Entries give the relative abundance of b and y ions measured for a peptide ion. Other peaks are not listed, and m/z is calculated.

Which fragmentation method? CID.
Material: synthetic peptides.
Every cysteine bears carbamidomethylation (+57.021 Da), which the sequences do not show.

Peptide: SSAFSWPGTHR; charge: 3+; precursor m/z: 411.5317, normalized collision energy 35
MZ=156.593|INT=3.0 "y_2++"
MZ=175.071|INT=10.0 "b_2"
MZ=246.108|INT=3.0 "b_3"
MZ=284.154|INT=19.0 "y_5++"
MZ=312.178|INT=2.0 "y_2"
MZ=377.193|INT=6.0 "y_6++"
MZ=393.177|INT=15.0 "b_4"
MZ=420.709|INT=10.0 "y_7++"
MZ=470.247|INT=3.0 "y_4"
MZ=480.209|INT=2.0 "b_5"
MZ=494.243|INT=24.0 "y_8++"
MZ=529.762|INT=100.0 "y_9++"
MZ=567.300|INT=15.0 "y_5"
MZ=573.278|INT=9.0 "y_10++"

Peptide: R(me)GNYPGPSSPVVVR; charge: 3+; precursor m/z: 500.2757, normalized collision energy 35
MZ=175.119|INT=2.0 "y_1"
MZ=236.666|INT=2.0 "y_4++"
MZ=274.187|INT=4.0 "y_2"
MZ=285.192|INT=25.0 "y_5++"
MZ=301.656|INT=8.0 "b_5++"
MZ=328.708|INT=9.0 "y_6++"
MZ=330.167|INT=19.0 "b_6++"
MZ=342.188|INT=3.0 "b_3"
MZ=373.256|INT=8.0 "y_3"
MZ=378.693|INT=16.0 "b_7++"
MZ=420.751|INT=100.0 "y_8++"
MZ=422.209|INT=10.0 "b_8++"
MZ=449.261|INT=1.0 "y_9++"
MZ=465.725|INT=23.0 "b_9++"
MZ=472.324|INT=8.0 "y_4"
MZ=505.252|INT=26.0 "b_4"
MZ=563.786|INT=4.0 "b_11++"
MZ=569.377|INT=72.0 "y_5"
MZ=579.319|INT=2.0 "y_11++"
MZ=613.320|INT=6.0 "b_12++"
MZ=656.409|INT=17.0 "y_6"
MZ=659.326|INT=68.0 "b_6"
MZ=662.854|INT=8.0 "b_13++"
MZ=664.852|INT=1.0 "y_13++"
MZ=743.441|INT=7.0 "y_7"
MZ=840.494|INT=10.0 "y_8"
MZ=843.411|INT=4.0 "b_8"
MZ=897.515|INT=7.0 "y_9"
MZ=930.443|INT=9.0 "b_9"

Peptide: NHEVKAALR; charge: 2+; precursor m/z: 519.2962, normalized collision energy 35
MZ=175.119|INT=9.1 "y_1"
MZ=252.109|INT=50.0 "b_2"
MZ=359.240|INT=9.1 "y_3"
MZ=381.152|INT=31.8 "b_3"
MZ=430.277|INT=27.3 "y_4"
MZ=462.275|INT=59.1 "y_8++"
MZ=480.220|INT=22.7 "b_4"
MZ=558.372|INT=40.9 "y_5"
MZ=608.315|INT=4.5 "b_5"
MZ=657.441|INT=72.7 "y_6"
MZ=786.483|INT=100.0 "y_7"
MZ=863.473|INT=9.1 "b_8"

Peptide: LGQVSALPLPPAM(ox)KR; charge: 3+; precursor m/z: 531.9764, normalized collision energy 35
MZ=171.113|INT=3.0 "b_2"
MZ=299.171|INT=29.0 "b_3"
MZ=358.200|INT=29.0 "y_6++"
MZ=398.240|INT=22.0 "b_4"
MZ=450.249|INT=2.0 "y_3"
MZ=463.268|INT=39.0 "y_8++"
MZ=485.272|INT=7.0 "b_5"
MZ=519.810|INT=16.0 "y_9++"
MZ=555.329|INT=41.0 "y_10++"
MZ=556.309|INT=6.0 "b_6"
MZ=598.845|INT=100.0 "y_11++"
MZ=618.339|INT=4.0 "y_5"
MZ=648.379|INT=72.0 "y_12++"
MZ=669.393|INT=6.0 "b_7"
MZ=712.408|INT=22.0 "y_13++"
MZ=715.392|INT=14.0 "y_6"
MZ=740.919|INT=40.0 "y_14++"
MZ=766.446|INT=2.0 "b_8"
MZ=879.530|INT=5.0 "b_9"
MZ=925.529|INT=4.0 "y_8"

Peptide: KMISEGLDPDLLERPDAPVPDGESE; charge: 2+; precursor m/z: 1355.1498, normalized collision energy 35
MZ=589.301|INT=5.0 "b_5"
MZ=633.236|INT=29.0 "y_6"
MZ=646.323|INT=2.0 "b_6"
MZ=732.305|INT=2.0 "y_7"
MZ=759.407|INT=7.0 "b_7"
MZ=829.357|INT=6.0 "y_8"
MZ=874.434|INT=100.0 "b_8"
MZ=900.395|INT=24.0 "y_9"
MZ=905.456|INT=3.0 "b_16++"
MZ=1039.035|INT=8.0 "b_19++"
MZ=1086.514|INT=14.0 "b_10"
MZ=1087.562|INT=9.0 "b_20++"
MZ=1112.474|INT=7.0 "y_11"
MZ=1145.075|INT=53.0 "b_21++"
MZ=1169.040|INT=1.0 "y_22++"
MZ=1173.586|INT=2.0 "b_22++"
MZ=1199.598|INT=5.0 "b_11"
MZ=1225.582|INT=2.0 "y_23++"
MZ=1238.107|INT=11.0 "b_23++"
MZ=1268.575|INT=11.0 "y_12"
MZ=1281.623|INT=5.0 "b_24++"
MZ=1291.102|INT=2.0 "y_24++"
MZ=1312.682|INT=5.0 "b_12"
MZ=1397.618|INT=6.0 "y_13"
MZ=1441.724|INT=6.0 "b_13"
MZ=1510.702|INT=7.0 "y_14"
MZ=1597.825|INT=8.0 "b_14"
MZ=1623.786|INT=19.0 "y_15"
MZ=1809.905|INT=30.0 "b_16"
MZ=1835.866|INT=94.0 "y_17"
MZ=1880.942|INT=6.0 "b_17"
MZ=1950.893|INT=6.0 "y_18"

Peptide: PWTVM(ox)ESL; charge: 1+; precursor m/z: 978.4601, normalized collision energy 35
MZ=284.139|INT=7.0 "b_2"
MZ=348.177|INT=7.0 "y_3"
MZ=385.187|INT=22.0 "b_3"
MZ=484.255|INT=25.0 "b_4"
MZ=495.212|INT=31.0 "y_4"
MZ=594.280|INT=16.0 "y_5"
MZ=631.291|INT=44.0 "b_5"
MZ=695.328|INT=25.0 "y_6"
MZ=760.333|INT=100.0 "b_6"
MZ=847.365|INT=79.0 "b_7"
MZ=881.407|INT=9.0 "y_7"